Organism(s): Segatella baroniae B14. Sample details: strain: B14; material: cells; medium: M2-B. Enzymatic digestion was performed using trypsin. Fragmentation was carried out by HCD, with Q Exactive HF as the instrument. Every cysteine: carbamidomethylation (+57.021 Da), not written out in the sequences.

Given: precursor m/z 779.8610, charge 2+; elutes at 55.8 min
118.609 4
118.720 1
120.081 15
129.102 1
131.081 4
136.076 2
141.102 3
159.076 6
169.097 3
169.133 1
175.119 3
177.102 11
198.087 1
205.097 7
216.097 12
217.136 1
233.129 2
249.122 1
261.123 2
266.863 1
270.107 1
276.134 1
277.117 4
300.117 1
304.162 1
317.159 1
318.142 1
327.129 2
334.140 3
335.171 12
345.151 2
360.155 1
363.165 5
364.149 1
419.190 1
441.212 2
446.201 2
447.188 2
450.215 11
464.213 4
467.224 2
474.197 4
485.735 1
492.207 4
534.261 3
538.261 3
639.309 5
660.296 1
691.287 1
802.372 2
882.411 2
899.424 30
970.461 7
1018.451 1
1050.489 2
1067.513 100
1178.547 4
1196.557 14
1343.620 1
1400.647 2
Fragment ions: [(175.12, "y1"), (304.16, "y2"), (467.22, "y3"), (538.26, "y4"), (639.31, "y5"), (802.37, "y6"), (899.42, "y7"), (450.22, "y7(2+)"), (970.46, "y8"), (485.74, "y8(2+)"), (1067.51, "y9"), (534.26, "y9(2+)"), (1196.56, "y10"), (1343.62, "y11"), (1400.65, "y12"), (159.08, "b2"), (216.10, "b3"), (363.17, "b4"), (492.21, "b5"), (660.30, "b7"), (441.21, "y7-H2O(2+)"), (1050.49, "y9-NH3"), (1178.55, "y10-H2O"), (198.09, "b3-H2O"), (345.15, "b4-H2O"), (474.20, "b5-H2O"), (131.08, "a2"), (335.17, "a4"), (464.21, "a5"), (141.10, "int PA-CO"), (169.10, "int PA"), (177.10, "int GF-CO"), (205.10, "int GF"), (233.13, "int PY-CO"), (249.12, "int FE-CO"), (261.12, "int PY"), (276.13, "int AGF"), (277.12, "int FE"), (334.14, "int GFE"), (364.15, "int AYE"), (120.08, "imm. F"), (136.08, "imm. Y")]
Candidate: SAGFEPAPYTAYER, probability 0.99
PTMs: none | Molecular formula: C71H99N17O23 | Theoretical neutral mass: 1557.7100 Da | Protein match: M6 family metalloprotease domain protein (PBR_2754, D8DZ41) | Organism: Segatella baroniae | Observed mass: 1557.707 Da | Residues whose order the peaks leave open: S1-A2